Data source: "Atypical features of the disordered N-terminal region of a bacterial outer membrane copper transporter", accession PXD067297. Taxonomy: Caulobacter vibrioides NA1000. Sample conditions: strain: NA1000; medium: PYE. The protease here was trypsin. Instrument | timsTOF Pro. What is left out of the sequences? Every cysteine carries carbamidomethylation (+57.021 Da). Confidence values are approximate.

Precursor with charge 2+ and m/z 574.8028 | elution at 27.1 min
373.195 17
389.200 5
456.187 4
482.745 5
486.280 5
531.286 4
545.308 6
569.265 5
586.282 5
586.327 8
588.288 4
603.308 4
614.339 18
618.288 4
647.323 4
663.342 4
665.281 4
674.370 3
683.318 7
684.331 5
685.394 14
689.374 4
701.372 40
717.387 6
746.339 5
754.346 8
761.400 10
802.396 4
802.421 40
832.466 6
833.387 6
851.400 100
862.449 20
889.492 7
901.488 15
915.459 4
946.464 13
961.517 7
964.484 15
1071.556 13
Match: AIIPANINHGE - very strong
Modifications: none
Chemical formula: C50H81N15O16
Calculated monoisotopic mass: 1147.5986 Da
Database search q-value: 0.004
Protein: Phosphomethylpyrimidine synthase (thiC, B8GX84)
Residues: 192-202
Precursor neutral mass: 1147.591 Da
Termini: one end was not made by the enzyme
Identified fragments: 456.187 [y4], 482.745 [y9 2+], 569.265 [y5], 647.323 [internal-PANINH], 683.318 [y6], 754.346 [y7], 833.387 [y8-H2O], 851.400 [y8], 946.464 [y9-H2O], 964.484 [y9]